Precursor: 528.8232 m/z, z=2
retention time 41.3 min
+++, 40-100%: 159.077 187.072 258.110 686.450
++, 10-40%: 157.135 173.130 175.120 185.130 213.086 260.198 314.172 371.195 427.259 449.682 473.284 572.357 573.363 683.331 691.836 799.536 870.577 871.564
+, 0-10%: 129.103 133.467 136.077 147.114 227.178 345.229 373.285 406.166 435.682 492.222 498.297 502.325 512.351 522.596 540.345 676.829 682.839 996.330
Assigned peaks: 129.103 y1-H2O, 147.114 y1, 157.135 AI-CO internal, 159.077 a2, 185.130 AI internal, 187.072 b2, 227.178 IL internal, 258.110 b3, 260.198 y2, 314.172 LAE internal, 371.195 b4, 373.285 y3, 427.259 ILAE internal, 502.325 y4, 573.363 y5, 686.450 y6, 799.536 y7, 870.577 y8
Plausible peptides:
1. DAAILAEILK (confidence 99%)
Formula: C48H85N11O15; Monoisotopic mass: 1055.6227 Da; Precursor mass error: +8.7 ppm; Backbone bonds with an ion: 8 of 9; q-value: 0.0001; Precursor neutral mass: 1055.632 Da; Residues whose order the peaks leave open: D1-A2

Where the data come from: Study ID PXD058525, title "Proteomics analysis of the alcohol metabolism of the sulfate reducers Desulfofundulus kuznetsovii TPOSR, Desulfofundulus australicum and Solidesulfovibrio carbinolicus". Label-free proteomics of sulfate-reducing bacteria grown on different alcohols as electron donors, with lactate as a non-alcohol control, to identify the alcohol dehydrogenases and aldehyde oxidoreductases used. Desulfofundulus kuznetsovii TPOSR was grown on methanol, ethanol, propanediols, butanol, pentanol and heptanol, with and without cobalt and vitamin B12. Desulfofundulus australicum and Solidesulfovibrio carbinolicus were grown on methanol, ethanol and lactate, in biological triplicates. Sample conditions: material: cells; genotype: wild type; treatment: electron donor: methanol; dose: 20 mM; medium: sulfate basal medium with cobalt and vitamin B12; time: mid-exponential phase. Protein cleavage by trypsin. Instrument used: Orbitrap Exploris 480. Fragmentation used: HCD.